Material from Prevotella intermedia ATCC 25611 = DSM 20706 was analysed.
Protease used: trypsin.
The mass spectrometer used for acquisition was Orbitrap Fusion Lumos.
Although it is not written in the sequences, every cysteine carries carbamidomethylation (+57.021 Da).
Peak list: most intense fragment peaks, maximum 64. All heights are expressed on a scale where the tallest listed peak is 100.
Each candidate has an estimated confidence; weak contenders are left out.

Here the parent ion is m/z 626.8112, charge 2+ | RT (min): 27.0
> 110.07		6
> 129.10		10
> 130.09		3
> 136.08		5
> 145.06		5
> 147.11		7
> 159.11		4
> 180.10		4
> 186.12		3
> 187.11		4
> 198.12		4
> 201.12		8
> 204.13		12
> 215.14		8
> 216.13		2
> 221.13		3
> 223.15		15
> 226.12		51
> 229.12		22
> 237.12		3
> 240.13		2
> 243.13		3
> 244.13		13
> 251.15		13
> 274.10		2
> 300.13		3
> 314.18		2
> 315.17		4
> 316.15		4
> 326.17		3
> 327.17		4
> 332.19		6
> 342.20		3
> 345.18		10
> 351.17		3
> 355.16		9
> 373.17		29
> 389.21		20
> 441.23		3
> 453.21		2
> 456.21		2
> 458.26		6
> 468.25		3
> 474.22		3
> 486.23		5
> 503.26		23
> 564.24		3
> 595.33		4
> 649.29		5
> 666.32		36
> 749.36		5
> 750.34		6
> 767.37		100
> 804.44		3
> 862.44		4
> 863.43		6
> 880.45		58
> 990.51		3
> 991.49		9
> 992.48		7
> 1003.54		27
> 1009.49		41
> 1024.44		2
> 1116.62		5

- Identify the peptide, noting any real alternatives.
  {"GSVEITYNGQGK": "99%"}

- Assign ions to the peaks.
  147.11 = y1, 204.13 = y2, 332.19 = y3, 389.21 = y4, 503.26 = y5, 666.32 = y6, 767.37 = y7, 880.45 = y8, 1009.49 = y9, 145.06 = b2, 244.13 = b3, 373.17 = b4, 129.10 = y1-H2O, 130.09 = y1-NH3, 186.12 = y2-H2O, 187.11 = y2-NH3, 314.18 = y3-H2O, 315.17 = y3-NH3, 486.23 = y5-NH3, 649.29 = y6-NH3, 749.36 = y7-H2O, 750.34 = y7-NH3, 862.44 = y8-H2O, 863.43 = y8-NH3, 991.49 = y9-H2O, 226.12 = b3-H2O, 355.16 = b4-H2O, 468.25 = b5-H2O, 216.13 = a3, 345.18 = a4, 201.12 = internal-VE-CO, 215.14 = internal-IT, 229.12 = internal-VE, 243.13 = internal-EI, 300.13 = internal-NGQ, 316.15 = internal-SVE, 342.20 = internal-VEI, 136.08 = Y immonium

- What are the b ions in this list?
  b2, b3 and b4.

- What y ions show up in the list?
  y1, y2, y3, y4, y5, y6, y7, y8 and y9.

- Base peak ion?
  What appears at m/z 767.37 is y7, namely the last 7 residues (TYNGQGK), charge 1+.